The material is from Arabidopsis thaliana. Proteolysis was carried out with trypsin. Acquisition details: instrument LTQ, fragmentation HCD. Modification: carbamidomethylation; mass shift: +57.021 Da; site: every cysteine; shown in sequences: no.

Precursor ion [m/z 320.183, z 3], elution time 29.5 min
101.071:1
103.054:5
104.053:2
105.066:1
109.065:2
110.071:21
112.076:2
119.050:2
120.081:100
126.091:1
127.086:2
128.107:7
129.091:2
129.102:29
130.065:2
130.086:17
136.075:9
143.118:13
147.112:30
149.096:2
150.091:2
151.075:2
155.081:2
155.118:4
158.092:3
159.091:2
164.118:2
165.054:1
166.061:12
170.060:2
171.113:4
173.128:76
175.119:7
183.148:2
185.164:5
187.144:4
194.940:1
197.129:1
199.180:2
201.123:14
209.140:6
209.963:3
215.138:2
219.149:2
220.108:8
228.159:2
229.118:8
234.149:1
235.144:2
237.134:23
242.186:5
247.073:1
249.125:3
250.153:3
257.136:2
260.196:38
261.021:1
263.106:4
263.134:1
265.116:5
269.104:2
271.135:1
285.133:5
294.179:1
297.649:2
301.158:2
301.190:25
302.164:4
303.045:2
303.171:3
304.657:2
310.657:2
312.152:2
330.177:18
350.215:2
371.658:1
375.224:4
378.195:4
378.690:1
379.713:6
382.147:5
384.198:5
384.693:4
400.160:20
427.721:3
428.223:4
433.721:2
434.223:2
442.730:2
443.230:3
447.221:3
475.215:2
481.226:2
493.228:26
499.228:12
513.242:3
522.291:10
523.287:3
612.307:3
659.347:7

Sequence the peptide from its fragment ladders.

The precursor has m/z 320.183 and charge 3+, which gives a neutral mass of 957.527 Da.

Starting from water plus a proton (19.018), the y series reads from the C-terminus:
y1 147.112: +128.094 = K
y2 260.196: +113.084 = L/I
y3 375.224: +115.028 = D
y4 522.291: +147.067 = F
y5 659.347: +137.056 = H
Going from the last y ion to the whole peptide (MH+): 299.19 = an unassigned stretch

From these steps alone: {299.19}HFDLK. Leu and Ile weigh the same, so both are written L.

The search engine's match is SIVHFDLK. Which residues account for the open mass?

- SIV: calculated 299.185, observed 299.19
Peptide mass: 957.528 Da (calculated).

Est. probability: 0.99
Ion assignments:
mz,ion
110.071,imm. H
120.081,imm. F
129.102,y1-H2O
130.086,y1-NH3
147.112,y1
173.128,a2
201.123,b2
209.140,int. VH-CO
229.118,int. DL
237.134,int. VH
242.186,y2-H2O
260.196,y2
285.133,int. HF
330.177,y5 2+
350.215,int. IVH
375.224,y3
379.713,y6 2+
400.160,int. HFD
499.228,int. VHFD
513.242,int. HFDL
522.291,y4
659.347,y5